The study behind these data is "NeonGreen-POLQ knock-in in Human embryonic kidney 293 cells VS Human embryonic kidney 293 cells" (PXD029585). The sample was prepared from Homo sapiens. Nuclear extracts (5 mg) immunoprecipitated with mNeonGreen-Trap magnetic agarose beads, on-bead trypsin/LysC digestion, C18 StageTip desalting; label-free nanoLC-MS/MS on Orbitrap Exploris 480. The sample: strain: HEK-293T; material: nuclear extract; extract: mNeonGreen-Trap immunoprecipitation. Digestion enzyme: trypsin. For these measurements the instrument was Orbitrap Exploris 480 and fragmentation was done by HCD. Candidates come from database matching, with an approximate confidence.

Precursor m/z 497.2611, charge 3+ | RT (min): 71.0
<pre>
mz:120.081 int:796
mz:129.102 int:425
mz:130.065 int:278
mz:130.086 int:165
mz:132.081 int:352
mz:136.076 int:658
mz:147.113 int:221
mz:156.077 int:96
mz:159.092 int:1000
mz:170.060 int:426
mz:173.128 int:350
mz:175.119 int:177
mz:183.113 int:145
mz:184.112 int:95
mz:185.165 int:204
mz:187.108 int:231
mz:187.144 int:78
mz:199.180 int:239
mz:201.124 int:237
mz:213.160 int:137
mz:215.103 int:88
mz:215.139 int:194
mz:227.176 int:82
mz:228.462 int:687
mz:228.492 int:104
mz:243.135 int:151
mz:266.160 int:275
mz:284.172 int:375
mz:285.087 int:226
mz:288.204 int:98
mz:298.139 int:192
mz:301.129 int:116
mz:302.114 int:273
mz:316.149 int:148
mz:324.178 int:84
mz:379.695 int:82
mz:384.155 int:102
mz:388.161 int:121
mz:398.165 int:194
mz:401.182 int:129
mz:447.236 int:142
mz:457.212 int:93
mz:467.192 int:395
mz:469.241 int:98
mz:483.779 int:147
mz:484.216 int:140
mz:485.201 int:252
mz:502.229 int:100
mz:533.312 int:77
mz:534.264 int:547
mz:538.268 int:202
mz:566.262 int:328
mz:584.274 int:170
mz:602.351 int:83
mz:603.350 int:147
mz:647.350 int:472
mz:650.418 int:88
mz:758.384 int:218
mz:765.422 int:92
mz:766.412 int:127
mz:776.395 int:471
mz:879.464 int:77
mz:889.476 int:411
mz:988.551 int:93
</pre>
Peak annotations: {"159.09": "imm W", "136.08": "imm Y", "534.26": "y4", "647.35": "y5", "776.40": "y6", "129.10": "y1-H2O", "889.48": "y7", "284.17": "y2", "266.16": "y2-H2O", "302.11": "b2", "147.11": "y1", "758.38": "y6-H2O", "298.14": "DVT-H2O internal", "130.09": "y1-NH3", "316.15": "DVT internal", "447.24": "y3", "484.22": "b4-H2O", "401.18": "b3", "388.16": "SYH internal", "502.23": "b4", "988.55": "y8", "324.18": "y5++", "379.70": "y6-H2O++"}
Call: WDVTVLELSYHK
ID confidence: confident
Modified residues: none
Formula: C70H104N16O20
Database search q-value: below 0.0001
Source protein: Parafibromin (CDC73, Q6P1J9)
Taxon: Homo sapiens
Precursor neutral mass: 1488.761 Da